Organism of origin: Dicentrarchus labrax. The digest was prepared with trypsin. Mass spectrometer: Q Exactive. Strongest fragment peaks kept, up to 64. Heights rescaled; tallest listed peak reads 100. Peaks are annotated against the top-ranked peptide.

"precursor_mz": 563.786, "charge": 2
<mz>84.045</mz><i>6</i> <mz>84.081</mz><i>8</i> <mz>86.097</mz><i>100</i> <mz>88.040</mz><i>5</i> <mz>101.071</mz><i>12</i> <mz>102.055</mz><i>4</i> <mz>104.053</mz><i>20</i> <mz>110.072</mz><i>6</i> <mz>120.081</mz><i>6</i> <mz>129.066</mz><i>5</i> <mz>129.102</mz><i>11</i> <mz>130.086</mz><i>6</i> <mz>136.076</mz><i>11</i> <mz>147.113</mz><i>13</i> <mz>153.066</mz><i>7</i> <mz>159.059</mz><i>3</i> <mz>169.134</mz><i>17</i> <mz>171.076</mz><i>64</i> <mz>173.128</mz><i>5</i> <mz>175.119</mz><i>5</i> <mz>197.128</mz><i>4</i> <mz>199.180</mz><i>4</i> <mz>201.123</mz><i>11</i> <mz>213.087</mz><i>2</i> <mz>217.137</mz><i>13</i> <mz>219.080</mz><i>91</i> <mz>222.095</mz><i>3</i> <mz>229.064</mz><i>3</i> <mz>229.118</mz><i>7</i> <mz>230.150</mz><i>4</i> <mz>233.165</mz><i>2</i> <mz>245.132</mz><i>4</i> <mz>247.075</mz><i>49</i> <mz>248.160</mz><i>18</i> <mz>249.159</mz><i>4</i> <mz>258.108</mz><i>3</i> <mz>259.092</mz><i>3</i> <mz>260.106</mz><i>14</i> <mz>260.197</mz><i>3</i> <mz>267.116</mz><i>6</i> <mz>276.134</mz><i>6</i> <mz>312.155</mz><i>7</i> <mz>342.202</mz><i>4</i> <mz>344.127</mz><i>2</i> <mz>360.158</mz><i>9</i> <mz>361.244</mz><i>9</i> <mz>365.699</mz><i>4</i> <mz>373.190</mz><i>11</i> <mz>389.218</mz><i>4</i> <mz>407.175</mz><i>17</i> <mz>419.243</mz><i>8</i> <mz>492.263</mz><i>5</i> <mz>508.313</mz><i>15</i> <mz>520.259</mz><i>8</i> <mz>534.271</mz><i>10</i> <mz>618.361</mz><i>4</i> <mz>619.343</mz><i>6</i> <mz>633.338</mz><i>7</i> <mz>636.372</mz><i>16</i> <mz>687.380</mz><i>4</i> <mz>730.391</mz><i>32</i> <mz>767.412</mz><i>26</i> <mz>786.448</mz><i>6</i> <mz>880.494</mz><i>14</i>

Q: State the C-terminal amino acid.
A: Lysine, i.e. K.

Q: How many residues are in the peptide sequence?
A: 9 residues.

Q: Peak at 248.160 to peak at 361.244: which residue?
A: They sit 113.084 apart, and that matches leucine or isoleucine (L/I) (residue mass 113.084).

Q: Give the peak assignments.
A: 147.113 is y(1); 248.160 is y(2); 361.244 is y(3); 508.313 is y(4); 636.372 is y(5); 767.412 is y(6); 880.494 is y(7); 247.075 is b(2); 360.158 is b(3); 129.102 is y(1)-H2O; 130.086 is y(1)-NH3; 230.150 is y(2)-H2O; 618.361 is y(5)-H2O; 619.343 is y(5)-NH3; 229.064 is b(2)-H2O; 88.040 is a(1); 219.080 is a(2); 217.137 is ML-CO internal; 245.132 is ML internal; 260.106 is MQ internal; 276.134 is QF internal; 373.190 is LMQ internal; 389.218 is QFI internal; 407.175 is MQF internal; 520.259 is LMQF internal; 84.045 is imm Q-NH3; 84.081 is imm K-NH3; 86.097 is imm L/I; 101.071 is imm Q; 104.053 is imm M; 120.081 is imm F

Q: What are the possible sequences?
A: DMLMQFITK (confident, 99%)

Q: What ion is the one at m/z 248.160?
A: The m/z 248.160 peak is y(2), meaning the last 2 residues (TK), charge 1+.

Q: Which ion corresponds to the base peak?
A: The peak at m/z 86.097 comes from imm L/I, that is, the immonium ion of leucine or isoleucine.

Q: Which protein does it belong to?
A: Dynamin-2 (dnm2a, A0A8C4EHB9), residues 223 to 231; number of other genes with the same peptide: 1.